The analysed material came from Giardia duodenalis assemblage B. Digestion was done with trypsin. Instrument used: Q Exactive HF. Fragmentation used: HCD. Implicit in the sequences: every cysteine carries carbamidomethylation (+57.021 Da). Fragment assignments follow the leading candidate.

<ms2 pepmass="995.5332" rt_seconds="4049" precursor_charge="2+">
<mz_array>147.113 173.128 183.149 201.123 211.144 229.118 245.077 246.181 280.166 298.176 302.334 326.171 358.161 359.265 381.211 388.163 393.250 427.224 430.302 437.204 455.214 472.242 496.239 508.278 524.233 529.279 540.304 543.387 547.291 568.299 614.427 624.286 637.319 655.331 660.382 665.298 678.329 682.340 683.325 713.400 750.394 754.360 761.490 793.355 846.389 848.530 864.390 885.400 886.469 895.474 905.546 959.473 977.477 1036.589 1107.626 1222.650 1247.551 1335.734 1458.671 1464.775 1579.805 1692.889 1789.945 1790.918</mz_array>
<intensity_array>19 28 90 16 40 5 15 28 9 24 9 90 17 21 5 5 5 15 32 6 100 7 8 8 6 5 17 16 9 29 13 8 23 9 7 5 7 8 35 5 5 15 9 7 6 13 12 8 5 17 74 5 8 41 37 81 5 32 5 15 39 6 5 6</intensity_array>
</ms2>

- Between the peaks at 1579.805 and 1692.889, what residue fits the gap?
  A gap of 113.084 fits leucine or isoleucine (L/I), residue mass 113.084.

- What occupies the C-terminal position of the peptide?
  Lysine, K.

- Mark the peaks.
  147.11 → y1
173.13 → a2
183.15 → internal LP-CO
201.12 → b2
211.14 → internal LP
229.12 → internal ID
245.08 → internal DE
246.18 → y2
280.17 → b3-H2O
298.18 → b3
326.17 → internal PID
358.16 → internal IDE
359.27 → y3
393.25 → b4-H2O
430.30 → y4
455.21 → internal PIDE
508.28 → b5-H2O
543.39 → y5
568.30 → internal PIDEI
614.43 → y6
637.32 → b6-H2O
655.33 → b6
683.33 → internal PIDEID
761.49 → y7
848.53 → y8
886.47 → y17-H2O++
895.47 → y17++
905.55 → y9
1036.59 → y10
1107.63 → y11
1222.65 → y12
1335.73 → y13
1464.78 → y14
1579.81 → y15
1692.89 → y16
1789.95 → y17

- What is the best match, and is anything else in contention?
  1) SLPIDEIDAMGSFALAIVK 0.99

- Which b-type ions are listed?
  b2, b3 and b6.

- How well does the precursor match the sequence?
  Using the theoretical m/z of 995.5319, one obtains an error of +1.3 ppm.

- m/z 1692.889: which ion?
  The peak at m/z 1692.889 is y16: the last 16 residues (IDEIDAMGSFALAIVK), charge 1+.

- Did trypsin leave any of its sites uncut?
  Count: 0.